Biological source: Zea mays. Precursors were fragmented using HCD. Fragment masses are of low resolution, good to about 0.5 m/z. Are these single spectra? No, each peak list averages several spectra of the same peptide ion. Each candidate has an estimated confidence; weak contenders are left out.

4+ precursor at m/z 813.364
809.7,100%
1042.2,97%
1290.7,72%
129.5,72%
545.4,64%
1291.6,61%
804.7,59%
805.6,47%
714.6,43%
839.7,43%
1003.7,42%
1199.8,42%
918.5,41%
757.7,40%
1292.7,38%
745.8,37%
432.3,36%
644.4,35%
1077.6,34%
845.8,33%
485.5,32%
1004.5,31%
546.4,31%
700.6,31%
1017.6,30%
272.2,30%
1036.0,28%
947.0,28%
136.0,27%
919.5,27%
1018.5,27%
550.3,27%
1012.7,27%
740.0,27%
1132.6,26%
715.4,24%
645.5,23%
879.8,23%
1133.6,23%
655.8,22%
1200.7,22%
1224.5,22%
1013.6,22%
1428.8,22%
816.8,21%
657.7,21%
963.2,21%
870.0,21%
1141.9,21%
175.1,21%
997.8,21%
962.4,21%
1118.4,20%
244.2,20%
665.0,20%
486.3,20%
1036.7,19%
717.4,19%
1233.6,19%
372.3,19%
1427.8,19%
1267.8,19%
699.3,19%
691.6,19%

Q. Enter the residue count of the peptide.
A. 28 residues in total.

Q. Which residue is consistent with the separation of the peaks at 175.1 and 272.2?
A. It works out to 97.1, which fits proline (P) (residue mass 97.1).

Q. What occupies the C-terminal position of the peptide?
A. R (arginine).

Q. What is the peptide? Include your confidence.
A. KDGLMATHDEETANYFHGTDVNC(cam)VLC(cam)PR [99%]

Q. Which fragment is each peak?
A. 136.0 immonium Y, 175.1 y1, 244.2 b2, 272.2 y2, 432.3 y3, 485.5 b9++, 545.4 y4 or b5, 644.4 y5, 665.0 b12++, 699.3 b7-H2O, 700.6 b13++, 714.6 y12++, 717.4 b7, 757.7 b14++, 816.8 b22+++, 845.8 y21+++, 918.5 y7, 919.5 y7 iso1, 962.4 y16++, 1012.7 y17++, 1017.6 y8, 1132.6 y9, 1133.6 y9 iso1, 1141.9 y19++, 1224.5 b22++, 1233.6 y10, 1267.8 y21++, 1290.7 y11, 1291.6 y11 iso1, 1427.8 y12

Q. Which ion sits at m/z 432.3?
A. The ion observed at m/z 432.3 is y3. It represents the last 3 residues (CPR), charge 1+.

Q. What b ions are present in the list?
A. b2, b7, b9, b12, b13, b14 and b22.

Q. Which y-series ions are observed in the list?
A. y1, y2, y3, y5, y7, y8, y9, y10, y11, y12, y16, y17, y19 and y21.